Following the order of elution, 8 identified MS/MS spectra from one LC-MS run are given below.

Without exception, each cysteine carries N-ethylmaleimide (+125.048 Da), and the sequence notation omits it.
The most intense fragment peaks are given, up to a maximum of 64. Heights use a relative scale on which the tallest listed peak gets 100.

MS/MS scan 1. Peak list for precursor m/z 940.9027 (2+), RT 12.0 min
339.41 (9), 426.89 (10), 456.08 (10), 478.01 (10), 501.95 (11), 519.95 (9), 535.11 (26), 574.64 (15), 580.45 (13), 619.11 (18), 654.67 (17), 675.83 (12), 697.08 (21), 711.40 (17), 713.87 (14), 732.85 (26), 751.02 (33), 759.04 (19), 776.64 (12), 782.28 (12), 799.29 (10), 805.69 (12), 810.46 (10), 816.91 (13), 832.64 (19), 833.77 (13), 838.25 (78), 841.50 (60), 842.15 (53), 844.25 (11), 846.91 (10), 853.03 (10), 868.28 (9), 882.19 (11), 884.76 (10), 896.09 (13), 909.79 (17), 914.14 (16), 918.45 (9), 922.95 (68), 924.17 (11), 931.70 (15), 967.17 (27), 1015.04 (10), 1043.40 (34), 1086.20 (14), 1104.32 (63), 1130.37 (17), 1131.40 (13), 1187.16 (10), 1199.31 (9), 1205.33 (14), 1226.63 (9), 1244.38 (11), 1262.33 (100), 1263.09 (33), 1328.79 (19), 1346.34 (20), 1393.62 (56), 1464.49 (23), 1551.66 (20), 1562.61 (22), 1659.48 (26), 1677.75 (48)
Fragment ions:
y5: 535.11
y7: 751.02
y8: 838.25
y9: 967.17
y10: 1104.32
y11: 1205.33
y12: 1262.33
y13: 1393.62
y14: 1464.49
y14^2: 732.85
y15: 1551.66
y16^2: 841.50
b6: 619.11
b9: 914.14
b10: 1043.40
b11: 1130.37
b13: 1346.34
b15: 1562.61
b16: 1677.75
y12-18: 1244.38
b12-18: 1199.31
b16-18: 1659.48
parent-18^2: 931.70
b11 M+1: 1131.40
Hits: {"VVMSAMGTHESSESEDGK": "99%"}

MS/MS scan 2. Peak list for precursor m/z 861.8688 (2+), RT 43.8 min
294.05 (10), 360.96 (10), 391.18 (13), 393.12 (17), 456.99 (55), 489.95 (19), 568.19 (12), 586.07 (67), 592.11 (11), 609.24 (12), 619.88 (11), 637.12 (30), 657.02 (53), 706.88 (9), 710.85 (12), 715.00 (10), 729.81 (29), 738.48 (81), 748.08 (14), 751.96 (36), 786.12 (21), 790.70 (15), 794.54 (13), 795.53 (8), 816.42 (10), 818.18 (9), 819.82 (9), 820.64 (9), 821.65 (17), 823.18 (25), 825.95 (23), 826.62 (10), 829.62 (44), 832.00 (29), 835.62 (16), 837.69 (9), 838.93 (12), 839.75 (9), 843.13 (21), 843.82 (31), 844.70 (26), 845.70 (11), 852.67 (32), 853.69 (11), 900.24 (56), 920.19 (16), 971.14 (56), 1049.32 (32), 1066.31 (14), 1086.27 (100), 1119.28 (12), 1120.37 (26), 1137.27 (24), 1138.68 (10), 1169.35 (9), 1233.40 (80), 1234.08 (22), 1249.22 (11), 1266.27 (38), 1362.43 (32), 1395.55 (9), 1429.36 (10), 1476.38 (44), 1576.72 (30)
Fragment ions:
y2: 294.05
y3: 456.99
y4: 586.07
y5: 657.02
y6: 786.12
y7: 900.24
y8: 971.14
y9: 1086.27
y10: 1233.40
y11: 1362.43
y12: 1476.38
y12^2: 738.48
b3: 360.96
b4: 489.95
b5: 637.12
b6: 751.96
b7: 823.18
b9: 1066.31
b10: 1137.27
b11: 1266.27
b12: 1429.36
y12-18^2: 729.81
b8-17: 920.19
b10-18: 1119.28
b10-17: 1120.37
parent-18^2: 852.67
Hits: {"FVNEFDANEAEYM[Oxidation]K": "99%"}

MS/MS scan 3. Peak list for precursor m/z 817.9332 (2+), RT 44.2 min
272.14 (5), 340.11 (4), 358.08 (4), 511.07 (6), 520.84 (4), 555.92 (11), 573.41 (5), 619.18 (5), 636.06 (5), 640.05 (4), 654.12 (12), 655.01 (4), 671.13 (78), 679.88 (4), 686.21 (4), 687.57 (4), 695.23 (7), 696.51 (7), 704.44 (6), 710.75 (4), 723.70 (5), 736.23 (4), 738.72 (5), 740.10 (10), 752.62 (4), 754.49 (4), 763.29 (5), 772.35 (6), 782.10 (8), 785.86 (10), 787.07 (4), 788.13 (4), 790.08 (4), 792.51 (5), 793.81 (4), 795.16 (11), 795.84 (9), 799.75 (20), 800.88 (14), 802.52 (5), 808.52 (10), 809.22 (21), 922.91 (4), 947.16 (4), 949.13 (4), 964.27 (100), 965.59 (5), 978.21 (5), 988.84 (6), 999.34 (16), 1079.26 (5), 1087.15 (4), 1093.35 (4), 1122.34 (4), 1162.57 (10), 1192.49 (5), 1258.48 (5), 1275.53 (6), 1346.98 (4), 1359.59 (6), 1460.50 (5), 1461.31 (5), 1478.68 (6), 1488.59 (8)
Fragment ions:
y5: 636.06
y8: 964.27
y9: 1079.26
y10: 1192.49
y13: 1478.68
b5: 555.92
b6: 671.13
b9: 999.34
b10: 1162.57
y5-17: 619.18
b6-17: 654.12
b11-17: 1258.48
b7-18 or y13^2: 740.10
parent-18^2: 808.52
b6-17 M+1: 655.01
Hits: {"RGQTLDSLQYLANR": "99%"}

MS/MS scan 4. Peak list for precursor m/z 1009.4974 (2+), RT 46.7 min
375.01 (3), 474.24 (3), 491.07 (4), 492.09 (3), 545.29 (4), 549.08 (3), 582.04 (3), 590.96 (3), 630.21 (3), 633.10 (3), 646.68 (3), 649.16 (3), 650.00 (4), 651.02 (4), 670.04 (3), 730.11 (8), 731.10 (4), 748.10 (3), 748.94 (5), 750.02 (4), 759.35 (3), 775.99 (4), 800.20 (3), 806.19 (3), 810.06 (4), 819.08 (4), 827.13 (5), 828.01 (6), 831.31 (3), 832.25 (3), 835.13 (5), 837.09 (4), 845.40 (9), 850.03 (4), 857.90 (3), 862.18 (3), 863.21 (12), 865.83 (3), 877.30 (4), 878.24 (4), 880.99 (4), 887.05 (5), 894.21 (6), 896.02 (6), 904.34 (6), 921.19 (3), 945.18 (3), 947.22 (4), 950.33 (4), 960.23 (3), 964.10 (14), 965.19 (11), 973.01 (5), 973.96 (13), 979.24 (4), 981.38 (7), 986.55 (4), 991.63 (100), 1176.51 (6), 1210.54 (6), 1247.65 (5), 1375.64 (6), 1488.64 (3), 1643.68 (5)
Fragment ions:
y4: 474.24
y5: 545.29
y8: 831.31
y11: 1176.51
y12: 1247.65
y13: 1375.64
y14: 1488.64
b16: 1643.68
Hits: {"VEETAIQASEETGQAVEVK": "90%"}

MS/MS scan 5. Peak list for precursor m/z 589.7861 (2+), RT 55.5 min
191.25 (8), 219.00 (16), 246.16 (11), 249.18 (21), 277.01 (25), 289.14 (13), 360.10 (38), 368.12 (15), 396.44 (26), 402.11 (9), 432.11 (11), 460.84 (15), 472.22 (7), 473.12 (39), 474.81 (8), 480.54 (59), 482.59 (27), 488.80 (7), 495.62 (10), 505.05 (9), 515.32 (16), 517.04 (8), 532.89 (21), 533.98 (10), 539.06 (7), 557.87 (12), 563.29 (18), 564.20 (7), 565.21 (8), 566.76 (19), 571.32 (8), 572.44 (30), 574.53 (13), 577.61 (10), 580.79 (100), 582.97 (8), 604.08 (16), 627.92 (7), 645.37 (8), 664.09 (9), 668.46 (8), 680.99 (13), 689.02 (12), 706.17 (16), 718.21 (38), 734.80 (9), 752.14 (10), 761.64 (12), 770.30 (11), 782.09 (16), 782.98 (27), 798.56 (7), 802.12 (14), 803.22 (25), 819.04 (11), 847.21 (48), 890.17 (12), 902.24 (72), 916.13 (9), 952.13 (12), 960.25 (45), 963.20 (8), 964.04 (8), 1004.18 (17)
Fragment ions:
y2: 246.16
y3: 360.10
y4: 473.12
y5: 604.08
y6: 718.21
y7: 847.21
y8: 960.25
y8^2: 480.54
b2: 219.00
b6: 706.17
b7: 819.04
b9: 1004.18
b6-17: 689.02
b7-17: 802.12
b8-17: 916.13
parent-18^2: 580.79
Hits: {"SMIENMLNAR": "99%"}

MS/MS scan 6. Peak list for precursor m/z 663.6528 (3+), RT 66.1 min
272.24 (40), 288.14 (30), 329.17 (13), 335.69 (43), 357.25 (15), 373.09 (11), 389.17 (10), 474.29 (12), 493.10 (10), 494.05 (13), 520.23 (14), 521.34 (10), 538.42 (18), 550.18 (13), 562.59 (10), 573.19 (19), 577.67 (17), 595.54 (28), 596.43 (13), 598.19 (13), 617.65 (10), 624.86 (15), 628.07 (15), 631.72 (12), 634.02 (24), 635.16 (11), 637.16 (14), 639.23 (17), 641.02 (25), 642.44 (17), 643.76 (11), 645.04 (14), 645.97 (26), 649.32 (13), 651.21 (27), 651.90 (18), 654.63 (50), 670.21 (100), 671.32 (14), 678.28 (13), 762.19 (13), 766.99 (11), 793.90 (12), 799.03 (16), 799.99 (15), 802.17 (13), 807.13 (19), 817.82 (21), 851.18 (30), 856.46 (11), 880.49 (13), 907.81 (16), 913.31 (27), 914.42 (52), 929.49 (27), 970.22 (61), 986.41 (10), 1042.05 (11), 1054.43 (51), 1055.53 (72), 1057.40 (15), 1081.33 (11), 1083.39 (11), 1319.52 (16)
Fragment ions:
y2: 288.14
y5: 573.19
y6: 670.21
y6^2: 335.69
y8: 914.42
y9^2: 493.10
y14^2: 802.17
b4^2: 272.24
b7^2: 474.29
b9^2: 538.42
b11: 1319.52
b14^2: 793.90
b15^2: 851.18
b16^2: 907.81
b8-18: 986.41
b9-18: 1057.40
y11^2 or b10^2: 595.54
Hits: {"EAWRQEFGADEPGLDIR": "99%"}

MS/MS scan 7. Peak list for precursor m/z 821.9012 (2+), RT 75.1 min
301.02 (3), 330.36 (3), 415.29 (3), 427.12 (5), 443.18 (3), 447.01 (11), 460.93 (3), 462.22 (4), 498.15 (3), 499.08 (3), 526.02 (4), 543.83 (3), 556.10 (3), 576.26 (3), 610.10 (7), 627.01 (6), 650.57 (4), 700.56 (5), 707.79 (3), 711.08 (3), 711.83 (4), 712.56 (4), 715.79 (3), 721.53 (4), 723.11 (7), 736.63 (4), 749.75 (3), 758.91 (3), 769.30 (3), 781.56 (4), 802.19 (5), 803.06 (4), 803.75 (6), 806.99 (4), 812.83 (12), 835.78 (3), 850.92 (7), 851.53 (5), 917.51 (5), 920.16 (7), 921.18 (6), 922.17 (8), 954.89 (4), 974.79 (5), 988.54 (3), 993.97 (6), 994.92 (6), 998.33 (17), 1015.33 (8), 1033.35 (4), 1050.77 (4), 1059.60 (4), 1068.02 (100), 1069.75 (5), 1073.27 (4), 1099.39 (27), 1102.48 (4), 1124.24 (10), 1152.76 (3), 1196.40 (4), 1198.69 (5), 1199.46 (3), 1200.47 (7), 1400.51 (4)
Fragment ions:
y5: 447.01
y6: 610.10
y7: 723.11
y9: 998.33
y10: 1099.39
y13: 1400.51
b8: 920.16
b9: 1033.35
b10: 1196.40
b4-18: 427.12
b5-18: 526.02
b6-18: 627.01
b9-18: 1015.33
parent-18^2: 812.83
Hits: {"ELSDVTFQLYGDGAK": "99%"}

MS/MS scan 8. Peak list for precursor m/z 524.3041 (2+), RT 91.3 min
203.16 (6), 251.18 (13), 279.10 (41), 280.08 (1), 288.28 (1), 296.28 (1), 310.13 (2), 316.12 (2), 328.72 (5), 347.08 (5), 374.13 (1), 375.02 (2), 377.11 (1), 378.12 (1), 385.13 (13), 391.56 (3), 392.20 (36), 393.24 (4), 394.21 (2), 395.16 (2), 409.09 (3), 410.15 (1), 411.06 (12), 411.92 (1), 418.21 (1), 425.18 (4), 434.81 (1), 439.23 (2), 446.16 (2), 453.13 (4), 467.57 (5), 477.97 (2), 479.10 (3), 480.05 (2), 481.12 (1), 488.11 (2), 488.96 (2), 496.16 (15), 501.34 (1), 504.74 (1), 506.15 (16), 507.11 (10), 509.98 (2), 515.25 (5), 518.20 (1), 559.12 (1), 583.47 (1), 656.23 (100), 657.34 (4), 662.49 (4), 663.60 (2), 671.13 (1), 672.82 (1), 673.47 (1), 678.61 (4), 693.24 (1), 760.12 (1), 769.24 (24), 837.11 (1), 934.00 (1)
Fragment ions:
y6: 656.23
y6^2: 328.72
y7: 769.24
y7^2: 385.13
b2: 279.10
b3: 392.20
a2: 251.18
parent-18^2: 515.25
b3 M+1: 393.24
y6 M+1: 657.34
Hits: {"FMIPIASLR": "99%"}

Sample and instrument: The sample was digested using trypsin. MS/MS on Orbitrap Fusion Lumos, fragmentation by CID. The fragment scans are low resolution (about ±0.5 m/z).